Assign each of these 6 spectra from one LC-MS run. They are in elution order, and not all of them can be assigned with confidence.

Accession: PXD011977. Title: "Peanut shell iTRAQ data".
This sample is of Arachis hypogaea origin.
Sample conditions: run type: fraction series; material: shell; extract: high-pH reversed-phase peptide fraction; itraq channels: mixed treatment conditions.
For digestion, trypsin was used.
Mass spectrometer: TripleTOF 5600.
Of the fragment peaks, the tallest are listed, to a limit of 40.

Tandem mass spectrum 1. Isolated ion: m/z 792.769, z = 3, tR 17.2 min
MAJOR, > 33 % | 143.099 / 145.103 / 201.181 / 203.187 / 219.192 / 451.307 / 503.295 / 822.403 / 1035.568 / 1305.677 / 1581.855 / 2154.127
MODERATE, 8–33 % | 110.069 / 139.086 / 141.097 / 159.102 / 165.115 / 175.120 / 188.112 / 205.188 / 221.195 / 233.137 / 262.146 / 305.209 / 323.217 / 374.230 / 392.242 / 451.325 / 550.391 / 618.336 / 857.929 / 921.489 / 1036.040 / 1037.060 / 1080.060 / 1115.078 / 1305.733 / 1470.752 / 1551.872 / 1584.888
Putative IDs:
* [iTRAQ8plex]-SASSK[iTRAQ8plex]PSSIVFGDAAVSR selected as M+2: 0.90
Identified fragments: y1 = 175.12, y2 = 262.15, b1 = 392.24, y5 = 503.30, y8 = 822.40, y9 = 921.49, y13 = 1305.68

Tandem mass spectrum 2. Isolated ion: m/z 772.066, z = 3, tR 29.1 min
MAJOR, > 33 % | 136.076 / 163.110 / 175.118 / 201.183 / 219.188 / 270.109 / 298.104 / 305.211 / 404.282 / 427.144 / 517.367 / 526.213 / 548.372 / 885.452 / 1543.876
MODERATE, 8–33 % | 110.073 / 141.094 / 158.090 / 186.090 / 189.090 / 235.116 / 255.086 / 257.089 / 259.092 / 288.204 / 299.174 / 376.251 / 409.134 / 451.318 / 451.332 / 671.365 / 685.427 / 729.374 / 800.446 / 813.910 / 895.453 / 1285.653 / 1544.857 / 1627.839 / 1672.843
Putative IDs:
* NALFVPHYNTNAHSIIYALR: 0.50
* [iTRAQ8plex]-VSC[Carbamidomethyl]NGGDDNIISK[iTRAQ8plex]GNR: 0.15
Identified fragments (first sequence): imm(H) = 110.07, imm(Y) = 136.08, a2 = 158.09, y1 = 175.12, b2 = 186.09, y2 = 288.20, b3 = 299.17, y15 2+ = 885.45, y14 = 1672.84

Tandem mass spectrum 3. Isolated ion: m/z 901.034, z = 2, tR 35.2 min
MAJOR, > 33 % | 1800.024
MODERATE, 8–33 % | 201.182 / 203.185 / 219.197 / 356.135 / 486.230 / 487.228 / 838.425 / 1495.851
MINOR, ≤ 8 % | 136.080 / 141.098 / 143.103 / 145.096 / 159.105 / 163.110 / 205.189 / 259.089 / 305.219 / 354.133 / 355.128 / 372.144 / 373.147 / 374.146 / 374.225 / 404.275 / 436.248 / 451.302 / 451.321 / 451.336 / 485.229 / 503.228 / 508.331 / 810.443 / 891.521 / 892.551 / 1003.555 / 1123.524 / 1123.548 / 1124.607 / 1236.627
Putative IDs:
* [iTRAQ8plex]-SNAGGFLGDLIK[iTRAQ8plex] selected as M+1: 0.45
* [iTRAQ8plex]-VHVPEEEIIK[iTRAQ8plex]: 0.05
Identified fragments (first sequence): y1 = 451.32, a6 = 810.44, b6 = 838.43, precursor-H2O 2+ = 891.52, b9 = 1123.55

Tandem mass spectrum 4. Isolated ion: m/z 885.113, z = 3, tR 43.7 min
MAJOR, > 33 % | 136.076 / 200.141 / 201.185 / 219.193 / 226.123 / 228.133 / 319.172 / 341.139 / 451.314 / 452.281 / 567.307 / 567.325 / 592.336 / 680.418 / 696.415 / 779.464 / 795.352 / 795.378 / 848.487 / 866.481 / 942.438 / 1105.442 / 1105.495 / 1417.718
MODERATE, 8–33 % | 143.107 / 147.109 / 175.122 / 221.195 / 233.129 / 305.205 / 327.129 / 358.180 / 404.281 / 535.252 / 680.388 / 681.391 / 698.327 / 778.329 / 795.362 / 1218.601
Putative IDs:
* [iTRAQ8plex]-FN[Deamidated]IVSPGADQTIYFPYTDGSR: 0.99
Identified fragments: imm(Y) = 136.08, y1 = 175.12, y3 = 319.17, y6-NH3 2+ = 341.14, b1 = 452.28, y5 = 535.25, b2 = 567.31, b3 = 680.39, y7-NH3 = 778.33, b4 = 779.46, y7 = 795.36, b5-H2O = 848.49, b5 = 866.48, y8 = 942.44, y9 = 1105.50, y10 = 1218.60, b11-H2O = 1417.72

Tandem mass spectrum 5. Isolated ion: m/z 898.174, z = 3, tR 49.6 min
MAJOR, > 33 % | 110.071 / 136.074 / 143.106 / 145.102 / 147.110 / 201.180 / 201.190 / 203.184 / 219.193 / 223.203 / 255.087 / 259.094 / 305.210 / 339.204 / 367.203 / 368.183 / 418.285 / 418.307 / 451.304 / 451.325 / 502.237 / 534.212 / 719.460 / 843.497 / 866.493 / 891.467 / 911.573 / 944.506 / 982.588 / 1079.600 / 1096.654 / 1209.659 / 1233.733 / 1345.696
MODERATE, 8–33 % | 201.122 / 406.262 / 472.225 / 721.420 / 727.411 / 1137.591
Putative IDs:
* [iTRAQ8plex]-IVSDFVNEHIHNAPSLAAALIR selected as M+1: 0.70
* [iTRAQ8plex]-IVSDFVNEHIHN[Deamidated]APSLAAALIR: 0.05
Identified fragments (first sequence): imm(H) = 110.07, cleaved tag = 305.21, b5 = 866.49, y9 = 911.57, y10 = 982.59, b7 = 1079.60, y11 = 1096.65, y21 2+ = 1137.59, b9 = 1345.70

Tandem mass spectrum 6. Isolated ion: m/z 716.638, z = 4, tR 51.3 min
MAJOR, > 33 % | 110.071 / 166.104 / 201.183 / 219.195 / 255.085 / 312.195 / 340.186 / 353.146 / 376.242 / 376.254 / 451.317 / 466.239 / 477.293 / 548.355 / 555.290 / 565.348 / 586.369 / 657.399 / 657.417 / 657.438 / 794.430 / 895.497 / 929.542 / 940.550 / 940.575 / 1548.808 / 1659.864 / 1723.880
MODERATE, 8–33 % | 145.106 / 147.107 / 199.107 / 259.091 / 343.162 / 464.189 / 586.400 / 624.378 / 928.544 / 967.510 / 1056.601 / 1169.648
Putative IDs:
* [iTRAQ8plex]-APIAVGDVIPDGTLAFLDNDNK[iTRAQ8plex]: 0.80
Identified fragments: b1 = 376.25, y1 = 451.32, b4 = 657.42, y4 = 794.43, b7 = 928.54, b7 isotope = 929.54, y13 = 1723.88